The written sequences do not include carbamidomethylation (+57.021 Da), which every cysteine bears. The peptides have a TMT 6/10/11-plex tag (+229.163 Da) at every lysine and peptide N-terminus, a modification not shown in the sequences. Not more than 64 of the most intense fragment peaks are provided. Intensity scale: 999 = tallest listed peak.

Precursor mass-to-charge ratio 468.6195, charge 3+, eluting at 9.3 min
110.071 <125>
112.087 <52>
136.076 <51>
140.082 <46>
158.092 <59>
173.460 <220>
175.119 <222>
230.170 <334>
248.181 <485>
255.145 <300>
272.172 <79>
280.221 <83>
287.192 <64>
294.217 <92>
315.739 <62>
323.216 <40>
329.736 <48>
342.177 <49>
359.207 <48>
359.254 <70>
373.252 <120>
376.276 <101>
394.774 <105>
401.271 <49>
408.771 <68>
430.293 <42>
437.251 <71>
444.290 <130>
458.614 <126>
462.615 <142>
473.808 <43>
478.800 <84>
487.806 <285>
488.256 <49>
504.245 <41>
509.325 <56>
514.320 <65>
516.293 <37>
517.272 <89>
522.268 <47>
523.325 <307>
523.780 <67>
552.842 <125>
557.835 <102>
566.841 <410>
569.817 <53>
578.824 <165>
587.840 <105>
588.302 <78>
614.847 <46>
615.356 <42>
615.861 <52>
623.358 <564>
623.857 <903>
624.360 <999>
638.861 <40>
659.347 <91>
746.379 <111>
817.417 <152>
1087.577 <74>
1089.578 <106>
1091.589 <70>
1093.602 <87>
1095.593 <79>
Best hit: KASAASASPR
Reliability: very high
Also possible: none found
PTMs: only the fixed ones | Formula: C54[13C]8H108N16[15N]2O18 | Calculated monoisotopic mass: 1402.8298 Da | Error: +4.9 ppm | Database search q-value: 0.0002 | Protein match: Golgi-associated RAB2 interactor protein 5B (GARIN5B, Q8N5Q1) | Taxon: Homo sapiens | Order not shown by the fragments: none
Fragment ions: 112.087 -> R-NH3 immonium | 158.092 -> y1-NH3 | 175.119 -> y1 | 230.170 -> whole tag | 255.145 -> y2-NH3 | 272.172 -> y2 | 294.217 -> b1^2+ | 329.736 -> b2^2+ | 342.177 -> y3-NH3 | 359.207 -> y3 | 373.252 -> b3^2+ | 408.771 -> b4^2+ | 444.290 -> b5^2+ | 462.615 -> prec-H2O^3+ | 478.800 -> b6-H2O^2+ | 487.806 -> b6^2+ | 514.320 -> b7-H2O^2+ | 517.272 -> y5 | 523.325 -> b7^2+ | 557.835 -> b8-H2O^2+ | 566.841 -> b8^2+ | 659.347 -> y7 | 746.379 -> y8 | 817.417 -> y9

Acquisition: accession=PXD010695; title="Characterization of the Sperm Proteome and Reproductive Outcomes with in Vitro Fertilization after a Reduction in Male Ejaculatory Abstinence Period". Source organism: Homo sapiens. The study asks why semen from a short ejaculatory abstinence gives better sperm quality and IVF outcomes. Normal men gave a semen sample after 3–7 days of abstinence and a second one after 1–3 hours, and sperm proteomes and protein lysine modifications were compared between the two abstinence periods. Recorded for this sample: material: sperm from semen; clinical group: normal. Peptides were produced with trypsin as the protease. The fragmentation method was HCD, and the measurements were made on Orbitrap Fusion.